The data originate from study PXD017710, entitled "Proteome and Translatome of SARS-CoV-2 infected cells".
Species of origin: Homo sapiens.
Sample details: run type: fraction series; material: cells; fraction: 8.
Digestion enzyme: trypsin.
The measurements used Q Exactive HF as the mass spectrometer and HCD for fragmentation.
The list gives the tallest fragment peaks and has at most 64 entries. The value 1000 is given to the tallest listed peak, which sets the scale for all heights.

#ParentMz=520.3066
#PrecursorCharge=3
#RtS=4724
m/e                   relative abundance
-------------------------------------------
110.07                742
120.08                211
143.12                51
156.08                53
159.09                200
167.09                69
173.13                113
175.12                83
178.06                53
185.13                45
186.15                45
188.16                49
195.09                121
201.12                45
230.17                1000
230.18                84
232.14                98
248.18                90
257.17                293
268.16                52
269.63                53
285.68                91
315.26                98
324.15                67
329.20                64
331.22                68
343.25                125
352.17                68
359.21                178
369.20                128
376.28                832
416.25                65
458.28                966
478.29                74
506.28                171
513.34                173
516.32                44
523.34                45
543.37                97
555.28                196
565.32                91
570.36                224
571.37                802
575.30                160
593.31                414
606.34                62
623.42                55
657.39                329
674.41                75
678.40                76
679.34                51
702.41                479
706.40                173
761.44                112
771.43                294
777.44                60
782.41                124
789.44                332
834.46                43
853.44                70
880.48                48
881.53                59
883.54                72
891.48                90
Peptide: [TMT6plex]-IDLMSISGHK[TMT6plex] [99%]
Molecular formula: C63[13C]8H121N15[15N]2O19S
Error: +1.6 ppm
Explained intensity: 66%
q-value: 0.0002
Protein match: Cysteine desulfurase (NFS1, Q9Y697)
Protein positions: 249-258
Organism: Homo sapiens
Precursor neutral mass: 1557.898 Da
Order taken from the database: none
Matched peaks:
- y1, 376.28
- y2, 513.34
- y2(2+), 257.17
- y3, 570.36
- y3(2+), 285.68
- y4, 657.39
- y4(2+), 329.20
- b1, 343.25
- b2, 458.28
- b3, 571.37
- b4, 702.41
- b5, 789.44
- b5-18, 771.43
- a1, 315.26
- a3, 543.37
- a4, 674.41
- a5, 761.44
- GH-28 internal, 167.09
- SI-28 internal, 173.13
- GH internal, 195.09
- SI internal, 201.12
- imm(H), 110.07
- tag ion, 230.17
Apparently also in the isolation window: [TMT6plex]-EFSLAGGIWHGR, 3+, precursor 520.28. Ions: y1 175.12, y2 232.14, y3 369.20, b2 506.28, y4 555.28, b3 593.31, b4 706.40, b5 777.44, y7 782.41, b6 834.46, y8 853.44, b7 891.48